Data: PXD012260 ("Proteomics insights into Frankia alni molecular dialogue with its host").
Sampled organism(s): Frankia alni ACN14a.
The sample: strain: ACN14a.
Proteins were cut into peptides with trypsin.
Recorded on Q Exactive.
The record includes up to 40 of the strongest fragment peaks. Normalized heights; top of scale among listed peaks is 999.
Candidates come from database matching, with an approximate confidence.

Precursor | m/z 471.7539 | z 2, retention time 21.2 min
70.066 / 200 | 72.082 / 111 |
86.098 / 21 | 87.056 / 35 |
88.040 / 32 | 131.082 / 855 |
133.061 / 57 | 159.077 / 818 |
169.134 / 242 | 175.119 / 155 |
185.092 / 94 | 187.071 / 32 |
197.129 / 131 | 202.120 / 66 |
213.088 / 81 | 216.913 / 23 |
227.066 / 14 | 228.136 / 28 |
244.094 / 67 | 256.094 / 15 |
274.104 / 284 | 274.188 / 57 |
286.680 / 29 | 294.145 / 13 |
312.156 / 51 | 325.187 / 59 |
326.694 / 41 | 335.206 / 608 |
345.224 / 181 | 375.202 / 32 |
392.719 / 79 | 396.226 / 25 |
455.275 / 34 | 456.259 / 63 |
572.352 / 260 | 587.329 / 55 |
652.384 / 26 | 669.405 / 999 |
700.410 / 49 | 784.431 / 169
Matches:
* SADPVQAVR (very high)
Theoretical neutral mass: 941.4930 Da; Precursor error: +0.2 ppm; Share of listed intensity explained: 93%; Bond coverage: 6 of 8; Source protein: NAD/mycothiol-dependent formaldehyde dehydrogenase (MD-FALDH) (FRAAL2245, Q0RNJ4); Position in protein: 225-233; Organism: Frankia alni; Observed mass: 941.493 Da
Matched peaks: y1 (175.119) | y2 (274.188) | y3 (345.224) | y5 (572.352) | y5++ (286.680) | y6 (669.405) | y6++ (335.206) | y7 (784.431) | y7++ (392.719) | b2 (159.077) | b3 (274.104) | y4-H2O (455.275) | y4-NH3 (456.259) | y6-NH3 (652.384) | y6-NH3++ (326.694) | b3-H2O (256.094) | a2 (131.082) | int PV-CO (169.134) | int DP-CO (185.092) | int AD (187.071) | int PV (197.129) | int DP (213.088) | int VQ (228.136) | int DPV (312.156) | int PVQ (325.187) | int PVQA (396.226) | imm(P) (70.066) | imm(V) (72.082) | imm(D) (88.040)